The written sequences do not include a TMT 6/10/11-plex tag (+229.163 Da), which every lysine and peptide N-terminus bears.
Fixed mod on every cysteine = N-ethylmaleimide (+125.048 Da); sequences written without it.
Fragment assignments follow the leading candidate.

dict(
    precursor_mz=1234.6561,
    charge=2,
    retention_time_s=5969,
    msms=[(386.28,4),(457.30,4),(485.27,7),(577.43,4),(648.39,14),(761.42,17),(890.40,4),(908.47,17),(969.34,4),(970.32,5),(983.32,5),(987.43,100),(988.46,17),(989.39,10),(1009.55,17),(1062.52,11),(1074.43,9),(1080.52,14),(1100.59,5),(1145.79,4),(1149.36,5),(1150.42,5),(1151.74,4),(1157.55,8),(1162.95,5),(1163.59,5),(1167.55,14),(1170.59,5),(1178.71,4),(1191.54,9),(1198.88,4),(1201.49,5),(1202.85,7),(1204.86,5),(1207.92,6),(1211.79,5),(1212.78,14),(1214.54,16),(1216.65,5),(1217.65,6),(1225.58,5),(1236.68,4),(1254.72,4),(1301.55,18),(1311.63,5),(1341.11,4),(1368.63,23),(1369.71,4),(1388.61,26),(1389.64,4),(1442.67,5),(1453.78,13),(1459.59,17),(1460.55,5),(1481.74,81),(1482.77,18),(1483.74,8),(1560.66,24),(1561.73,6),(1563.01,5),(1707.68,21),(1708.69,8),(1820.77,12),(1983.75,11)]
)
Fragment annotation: 987.43 = y9, 1100.59 = y10 +L, 1157.55 = y11 +G, 1214.54 = y12 +G, 1301.55 = y13 +S, 1388.61 = y14 +S, 1459.59 = y15 +A, 1560.66 = y16 +T, 1707.68 = y17 +F, 1820.77 = y18 +L, 1983.75 = y19 +Y, 386.28 = b2 +VG, 485.27 = b3 +V, 648.39 = b4 +Y, 761.42 = b5 +L, 908.47 = b6 +F, 1009.55 = b7 +T, 1080.52 = b8 +A, 1167.55 = b9 +S, 1254.72 = b10 +S, 1311.63 = b11 +G, 1368.63 = b12 +G, 1481.74 = b13 +L, 969.34 = y9-H2O, 970.32 = y9-NH3, 1442.67 = y15-NH3, 1062.52 = b8-H2O, 1236.68 = b10-H2O, 457.30 = a3, 1453.78 = a13, 1225.58 = precursor-H2O^2, 988.46 = y9 isotope, 1369.71 = b12 isotope, 1389.64 = y14 isotope, 1460.55 = y15 isotope, 1482.77 = b13 isotope, 1561.73 = y16 isotope, 1708.69 = y17 isotope
Best hit: VGVYLFTASSGGLPPSEVTMAR, 0.90
Modified residues: only the fixed ones; Molecular formula: C108[13C]4H179N26[15N]O33S; Calculated mass: 2467.2984 Da; Bond coverage: 12 of 21; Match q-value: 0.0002; Protein: Steryl-sulfatase (Sts, P50427); Position in protein: 107-128; Organism: Mus musculus; Order taken from the database: V1-G2, P14-R22

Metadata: Species: Mus musculus. Enzymatic digestion was performed using trypsin. Instrument: LTQ Orbitrap Velos (fragmentation by CID). Fragments were measured at unit resolution, so match them within 0.5 m/z.